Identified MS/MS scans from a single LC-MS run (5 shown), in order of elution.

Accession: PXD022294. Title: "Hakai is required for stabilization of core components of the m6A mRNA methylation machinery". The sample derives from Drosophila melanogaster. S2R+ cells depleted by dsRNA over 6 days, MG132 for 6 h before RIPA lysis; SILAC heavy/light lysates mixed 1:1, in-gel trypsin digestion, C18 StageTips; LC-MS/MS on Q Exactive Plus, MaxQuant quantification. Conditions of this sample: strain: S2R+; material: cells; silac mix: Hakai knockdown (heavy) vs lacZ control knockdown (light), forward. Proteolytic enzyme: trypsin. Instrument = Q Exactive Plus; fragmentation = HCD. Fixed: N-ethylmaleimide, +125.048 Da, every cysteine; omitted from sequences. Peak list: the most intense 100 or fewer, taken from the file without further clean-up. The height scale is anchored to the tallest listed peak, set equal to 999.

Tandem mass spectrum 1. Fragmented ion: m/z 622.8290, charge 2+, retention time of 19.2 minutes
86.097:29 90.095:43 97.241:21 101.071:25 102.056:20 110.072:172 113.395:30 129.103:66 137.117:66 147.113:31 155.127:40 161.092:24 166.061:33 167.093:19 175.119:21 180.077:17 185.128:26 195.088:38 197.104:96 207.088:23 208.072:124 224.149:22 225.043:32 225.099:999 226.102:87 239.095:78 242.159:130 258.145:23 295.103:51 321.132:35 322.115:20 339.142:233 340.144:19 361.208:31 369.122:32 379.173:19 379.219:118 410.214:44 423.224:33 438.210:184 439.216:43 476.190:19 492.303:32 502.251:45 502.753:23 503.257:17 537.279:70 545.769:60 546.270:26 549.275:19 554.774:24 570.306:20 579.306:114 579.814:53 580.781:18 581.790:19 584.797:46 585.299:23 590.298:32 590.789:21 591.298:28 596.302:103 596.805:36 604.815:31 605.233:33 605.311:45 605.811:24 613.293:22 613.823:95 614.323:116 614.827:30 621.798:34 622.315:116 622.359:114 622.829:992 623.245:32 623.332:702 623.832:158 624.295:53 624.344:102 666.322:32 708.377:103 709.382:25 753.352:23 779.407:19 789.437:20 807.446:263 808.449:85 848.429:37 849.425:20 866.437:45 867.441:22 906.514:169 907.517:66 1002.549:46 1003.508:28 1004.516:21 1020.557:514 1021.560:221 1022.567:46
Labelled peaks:
- 155.127: y1 +K(+8)
- 242.159: y2 +S
- 379.219: y3 +H
- 492.303: y4 +L
- 708.377: y6 +ES
- 807.446: y7 +V
- 906.514: y8 +V
- 1020.557: y9 +N
- 579.306: y10++ +H
- 225.099: b2 +SH
- 339.142: b3 +N
- 438.210: b4 +V
- 537.279: b5 +V
- 666.322: b6 +E
- 753.352: b7 +S
- 866.437: b8 +L
- 502.251: b9++ +H
- 545.769: b10++ +S
- 137.117: y1-H2O
- 224.149: y2-H2O
- 361.208: y3-H2O
- 789.437: y7-H2O
- 1002.549: y9-H2O
- 570.306: y10-H2O++
- 207.088: b2-H2O
- 321.132: b3-H2O
- 322.115: b3-NH3
- 848.429: b8-H2O
- 197.104: a2
- 410.214: a4
- 613.823: prec-H2O++
- 622.829: prec++
- 86.097: L/I immonium
- 102.056: E immonium
- 110.072: H immonium
- 226.102: b2 13C
- 340.144: b3 13C
- 439.216: b4 13C
- 502.753: b9++ 13C
- 503.257: b9++ 13C2
- 546.270: b10++ 13C
- 614.323: prec-H2O++ 13C
- 614.827: prec-H2O++ 13C2
- 623.332: prec++ 13C
- 623.832: prec++ 13C2
- 709.382: y6 13C
- 808.449: y7 13C
- 849.425: b8-H2O 13C
- 867.441: b8 13C
- 907.517: y8 13C
- 1021.560: y9 13C
- 1022.567: y9 13C2
Call: SHNVVESLHSK(+8), probability 99%
Elemental formula: C46[13C]6H85N15[15N]2O18; Intensity explained: 78%; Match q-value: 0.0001; Measured neutral mass: 1243.643 Da

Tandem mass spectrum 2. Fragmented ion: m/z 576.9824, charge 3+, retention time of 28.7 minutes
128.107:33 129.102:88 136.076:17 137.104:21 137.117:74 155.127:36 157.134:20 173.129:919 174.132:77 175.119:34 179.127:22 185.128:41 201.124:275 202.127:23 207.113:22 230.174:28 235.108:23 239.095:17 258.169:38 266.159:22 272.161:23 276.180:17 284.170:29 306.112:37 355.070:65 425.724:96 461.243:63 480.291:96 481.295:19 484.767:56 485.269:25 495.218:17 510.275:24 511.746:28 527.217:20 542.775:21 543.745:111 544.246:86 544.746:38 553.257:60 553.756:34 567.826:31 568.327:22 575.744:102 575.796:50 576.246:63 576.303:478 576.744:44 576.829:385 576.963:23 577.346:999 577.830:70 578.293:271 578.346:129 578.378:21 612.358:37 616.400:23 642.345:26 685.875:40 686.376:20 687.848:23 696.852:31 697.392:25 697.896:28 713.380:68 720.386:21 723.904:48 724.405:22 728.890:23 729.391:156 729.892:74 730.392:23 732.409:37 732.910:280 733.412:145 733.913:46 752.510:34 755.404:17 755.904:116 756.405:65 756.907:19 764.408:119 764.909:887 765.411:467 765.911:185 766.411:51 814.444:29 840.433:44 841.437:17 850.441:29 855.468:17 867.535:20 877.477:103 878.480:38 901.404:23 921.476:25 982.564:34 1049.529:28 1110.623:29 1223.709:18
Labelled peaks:
- 155.127: y1 +K(+8)
- 284.170: y2 +E
- 480.291: y4 +PV
- 616.400: y5 +K(+8)
- 752.510: y6 +K(+8)
- 867.535: y7 +D
- 982.564: y8 +D
- 1110.623: y9 +Q
- 1223.709: y10 +I
- 612.358: y10++
- 685.875: y11++ +M(ox)
- 729.391: y12++ +S
- 764.909: y13++ +A
- 510.275: y13+++
- 814.444: y14++ +V
- 201.124: b2 +TV
- 272.161: b3 +A
- 137.117: y1-H2O
- 266.159: y2-H2O
- 697.392: y12-CH4SO++
- 720.386: y12-H2O++
- 732.910: y13-CH4SO++
- 755.904: y13-H2O++
- 173.129: a2
- 306.112: ASM(ox) internal
- 174.132: a2 13C
- 202.127: b2 13C
- 481.295: y4 13C
- 686.376: y11++ 13C
- 697.896: y12-CH4SO++ 13C
- 729.892: y12++ 13C
- 730.392: y12++ 13C2
- 733.412: y13-CH4SO++ 13C
- 733.913: y13-CH4SO++ 13C2
- 756.405: y13-H2O++ 13C
- 756.907: y13-H2O++ 13C2
- 765.411: y13++ 13C
- 765.911: y13++ 13C2
- 766.411: y13++ 13C3
Call: TVASM(ox)IQDDK(+8)K(+8)PVEK(+8), probability 99%
Elemental formula: C54[13C]18H125N13[15N]6O26S; Intensity explained: 50%; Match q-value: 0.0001; Protein match: Signal recognition particle receptor subunit alpha homolog (SrpRalpha, Q9U5L1); Location: 143-157; Measured neutral mass: 1727.925 Da

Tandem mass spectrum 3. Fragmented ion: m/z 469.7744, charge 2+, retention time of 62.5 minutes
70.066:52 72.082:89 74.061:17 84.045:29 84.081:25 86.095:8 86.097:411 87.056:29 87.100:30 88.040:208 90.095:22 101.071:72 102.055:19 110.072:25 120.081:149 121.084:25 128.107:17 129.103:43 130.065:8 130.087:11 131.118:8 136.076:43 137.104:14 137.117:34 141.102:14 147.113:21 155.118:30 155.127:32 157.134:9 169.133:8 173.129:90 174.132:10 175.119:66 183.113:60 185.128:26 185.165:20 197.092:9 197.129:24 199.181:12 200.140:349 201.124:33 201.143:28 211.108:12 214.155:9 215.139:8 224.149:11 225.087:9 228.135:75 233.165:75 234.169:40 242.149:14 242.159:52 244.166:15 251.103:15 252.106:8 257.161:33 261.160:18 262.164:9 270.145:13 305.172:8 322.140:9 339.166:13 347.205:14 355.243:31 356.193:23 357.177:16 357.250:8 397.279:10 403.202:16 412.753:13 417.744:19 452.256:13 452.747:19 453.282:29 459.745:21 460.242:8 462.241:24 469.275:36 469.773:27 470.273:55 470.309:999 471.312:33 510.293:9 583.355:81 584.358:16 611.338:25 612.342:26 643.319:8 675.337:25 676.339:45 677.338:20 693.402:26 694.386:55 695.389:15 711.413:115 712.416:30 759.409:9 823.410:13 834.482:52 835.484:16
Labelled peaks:
- 155.127: y1 +K(+8)
- 242.159: y2 +S
- 355.243: y3 +I
- 583.355: y5 +ID
- 711.413: y6 +Q
- 412.753: y7++ +L
- 228.135: b2 +NL
- 356.193: b3 +Q
- 137.117: y1-H2O
- 224.149: y2-H2O
- 693.402: y6-H2O
- 694.386: y6-NH3
- 347.205: y6-H2O++
- 211.108: b2-NH3
- 339.166: b3-NH3
- 452.256: b4-NH3
- 87.056: a1
- 200.140: a2
- 469.773: prec++
- 357.177: QID internal
- 84.045: Q-NH3 immonium
- 86.097: L/I immonium
- 88.040: D immonium
- 101.071: Q immonium
- 87.100: L/I immonium 13C
- 201.143: a2 13C
- 584.358: y5 13C
- 695.389: y6-NH3 13C
- 712.416: y6 13C
Call: NLQIDISK(+8), probability 99%
Elemental formula: C34[13C]6H71N9[15N]2O14; Intensity explained: 40%; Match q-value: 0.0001; Protein match: Phosphoglucomutase 1 (Pgm1, Q9VUY9); Location: 161-168; Measured neutral mass: 937.534 Da

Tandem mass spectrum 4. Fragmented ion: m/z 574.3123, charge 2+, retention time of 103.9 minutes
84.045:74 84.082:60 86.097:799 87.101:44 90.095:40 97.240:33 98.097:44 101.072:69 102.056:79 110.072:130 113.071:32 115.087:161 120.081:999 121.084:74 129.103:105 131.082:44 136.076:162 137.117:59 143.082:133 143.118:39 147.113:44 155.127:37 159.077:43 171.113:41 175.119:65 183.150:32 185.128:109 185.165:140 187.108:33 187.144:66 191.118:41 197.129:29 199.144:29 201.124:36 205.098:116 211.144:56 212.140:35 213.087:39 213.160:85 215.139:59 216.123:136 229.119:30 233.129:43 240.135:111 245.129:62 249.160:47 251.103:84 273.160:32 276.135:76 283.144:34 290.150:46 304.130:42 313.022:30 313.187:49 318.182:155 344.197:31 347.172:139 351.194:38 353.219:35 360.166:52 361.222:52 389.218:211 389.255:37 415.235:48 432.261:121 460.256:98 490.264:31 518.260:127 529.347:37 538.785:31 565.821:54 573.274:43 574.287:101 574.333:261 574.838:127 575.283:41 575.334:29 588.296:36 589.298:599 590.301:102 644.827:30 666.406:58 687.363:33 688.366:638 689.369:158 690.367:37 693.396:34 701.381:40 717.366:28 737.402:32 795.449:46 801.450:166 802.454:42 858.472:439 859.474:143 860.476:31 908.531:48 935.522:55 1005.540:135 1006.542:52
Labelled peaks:
- 185.128: y1 +R(+10)
- 389.218: y3 +GF
- 518.260: y4 +E
- 589.298: y5 +A
- 688.366: y6 +V
- 801.450: y7 +L
- 858.472: y8 +G
- 1005.540: y9 +F
- 143.082: b2 +AA
- 290.150: b3 +F
- 347.172: b4 +G
- 460.256: b5 +L
- 115.087: a2
- 432.261: a5
- 143.118: GL-CO internal
- 171.113: GL internal
- 185.165: LV-CO internal
- 205.098: FG internal
- 213.160: LV internal
- 276.135: AFG internal
- 318.182: FGL internal
- 84.045: E-H2O immonium
- 86.097: L/I immonium
- 102.056: E immonium
- 120.081: F immonium
- 87.101: L/I immonium 13C
- 121.084: F immonium 13C
- 590.301: y5 13C
- 689.369: y6 13C
- 690.367: y6 13C2
- 802.454: y7 13C
- 859.474: y8 13C
- 860.476: y8 13C2
- 1006.542: y9 13C
Call: AAFGLVAEGFR(+10), probability 99%
Elemental formula: C47[13C]6H80N10[15N]4O14; Intensity explained: 64%; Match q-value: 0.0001; Protein match: Succinate dehydrogenase [ubiquinone] flavoprotein subunit, mitochondrial (SdhA, Q94523); Location: 73-83; Measured neutral mass: 1146.610 Da

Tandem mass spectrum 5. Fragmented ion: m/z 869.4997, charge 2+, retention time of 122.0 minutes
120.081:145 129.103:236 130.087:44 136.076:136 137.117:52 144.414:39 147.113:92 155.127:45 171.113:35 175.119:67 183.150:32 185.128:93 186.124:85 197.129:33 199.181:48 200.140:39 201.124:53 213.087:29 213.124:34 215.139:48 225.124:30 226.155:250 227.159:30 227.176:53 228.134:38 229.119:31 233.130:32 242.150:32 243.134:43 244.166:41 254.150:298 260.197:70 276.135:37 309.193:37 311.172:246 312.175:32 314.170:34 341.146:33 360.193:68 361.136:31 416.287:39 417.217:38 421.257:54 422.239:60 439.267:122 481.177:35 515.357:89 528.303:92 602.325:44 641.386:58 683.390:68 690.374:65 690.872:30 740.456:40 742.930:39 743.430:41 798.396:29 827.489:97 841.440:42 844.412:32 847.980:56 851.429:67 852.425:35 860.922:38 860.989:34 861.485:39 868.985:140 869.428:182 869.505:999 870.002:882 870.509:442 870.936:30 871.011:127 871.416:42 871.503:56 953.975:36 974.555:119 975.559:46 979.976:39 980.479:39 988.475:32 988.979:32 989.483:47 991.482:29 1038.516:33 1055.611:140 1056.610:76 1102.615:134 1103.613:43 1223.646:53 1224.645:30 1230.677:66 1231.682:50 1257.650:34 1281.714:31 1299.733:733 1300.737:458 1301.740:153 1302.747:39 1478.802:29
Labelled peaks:
- 147.113: y1 +K
- 260.197: y2 +L
- 416.287: y4 +GV
- 515.357: y5 +V
- 1055.611: y10
- 1299.733: y12 +PF
- 742.930: y14++ +GK
- 254.150: b2 +(+26)-NL
- 311.172: b3 +G
- 439.267: b4 +K
- 683.390: b6 +PF
- 1223.646: b11
- 690.374: b13++ +VG
- 1478.802: b14 +V
- 129.103: y1-H2O
- 130.087: y1-NH3
- 1281.714: y12-H2O
- 421.257: b4-H2O
- 422.239: b4-NH3
- 226.155: a2
- 860.989: prec-NH3++
- 869.505: prec++
- 171.113: LG internal
- 186.124: GK internal
- 200.140: LN-CO internal
- 228.134: LN internal
- 120.081: F immonium
- 227.159: a2 13C
- 312.175: b3 13C
- 690.872: b13++ 13C
- 743.430: y14++ 13C
- 861.485: prec-NH3++ 13C
- 870.002: prec++ 13C
- 870.509: prec++ 13C2
- 871.011: prec++ 13C3
- 1056.610: y10 13C
- 1224.645: b11 13C
- 1300.737: y12 13C
- 1301.740: y12 13C2
- 1302.747: y12 13C3
Call: (+26)-NLGKPFPLNTDVGVLK, probability 85%
Intensity explained: 67%; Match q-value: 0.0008; Measured neutral mass: 1736.985 Da